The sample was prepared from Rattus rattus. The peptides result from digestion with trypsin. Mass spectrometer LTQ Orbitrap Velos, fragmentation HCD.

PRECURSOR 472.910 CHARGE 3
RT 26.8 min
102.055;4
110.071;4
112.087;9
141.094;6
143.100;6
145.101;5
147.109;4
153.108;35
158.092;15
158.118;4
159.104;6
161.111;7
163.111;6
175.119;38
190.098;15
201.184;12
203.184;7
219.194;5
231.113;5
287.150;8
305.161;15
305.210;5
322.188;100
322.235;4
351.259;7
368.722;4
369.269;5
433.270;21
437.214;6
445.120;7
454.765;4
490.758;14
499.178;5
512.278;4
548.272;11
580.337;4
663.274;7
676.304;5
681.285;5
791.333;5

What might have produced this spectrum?
(itraq8)-QFREDDFR, probability 0.99

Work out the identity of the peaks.
| m/z | ion |
|---|---|
| 322.188 | y2 |
| 175.119 | y1 |
| 433.270 | b1 |
| 158.092 | y1-NH3 |
| 305.161 | y2-NH3 |
| 490.758 | b5²⁺ |
| 548.272 | b6²⁺ |
| 112.087 | R-NH3 immonium |
| 663.274 | y5-H2O |
| 437.214 | y3 |
| 681.285 | y5 |
| 305.210 | cleaved tag |
| 580.337 | b2 |
| 368.722 | b3²⁺ |
| 102.055 | E immonium |